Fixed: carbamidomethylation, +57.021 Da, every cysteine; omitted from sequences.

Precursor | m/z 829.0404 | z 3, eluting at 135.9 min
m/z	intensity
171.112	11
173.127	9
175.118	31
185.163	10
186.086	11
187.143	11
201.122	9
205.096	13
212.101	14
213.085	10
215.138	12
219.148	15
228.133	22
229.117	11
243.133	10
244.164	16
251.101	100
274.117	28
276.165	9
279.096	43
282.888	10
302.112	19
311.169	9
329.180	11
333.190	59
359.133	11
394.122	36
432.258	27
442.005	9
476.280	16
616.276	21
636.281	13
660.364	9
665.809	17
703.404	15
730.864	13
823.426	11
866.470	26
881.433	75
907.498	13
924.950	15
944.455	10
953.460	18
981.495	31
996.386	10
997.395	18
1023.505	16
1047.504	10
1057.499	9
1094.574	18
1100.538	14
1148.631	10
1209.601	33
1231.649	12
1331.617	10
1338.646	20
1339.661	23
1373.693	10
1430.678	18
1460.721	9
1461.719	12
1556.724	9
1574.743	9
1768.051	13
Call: DYDWGSPGFSGNTGHFTQVVWK - highly likely, 90%
Formula: C115H153N29O34 | Precursor error: -5.7 ppm | Explained intensity: 40% | Protein: Im:7150988 (LOC115581205, A0A671YVP4) | Taxon: Sparus aurata | Stretches of unproven order: D1-Y2, P7-F9, G11-H15, F16-V19, W21-K22
Matched peaks: 333.190 y2 +WK, 432.258 y3 +V, 907.498 y7, 1373.693 y12, 1460.721 y13 +S, 730.864 y13²⁺, 881.433 y16²⁺ +PGF, 924.950 y17²⁺ +S, 953.460 y18²⁺ +G, 279.096 b2 +DY, 394.122 b3 +D, 944.455 y18-H2O²⁺, 251.101 a2, 311.169 int. TQV-H2O, 329.180 int. TQV, 359.133 int. DWG, 1461.719 y13 iso1

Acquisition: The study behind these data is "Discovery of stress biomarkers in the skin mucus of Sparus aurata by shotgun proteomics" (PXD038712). The sample under study is from Sparus aurata. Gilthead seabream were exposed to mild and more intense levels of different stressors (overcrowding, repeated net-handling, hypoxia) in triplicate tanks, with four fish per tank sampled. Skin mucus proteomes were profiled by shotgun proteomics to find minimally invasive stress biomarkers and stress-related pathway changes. Sample details: material: skin mucus; treatment: repeated net-handling. Proteolytic enzyme: trypsin. The mass spectrometer used for acquisition was Q Exactive.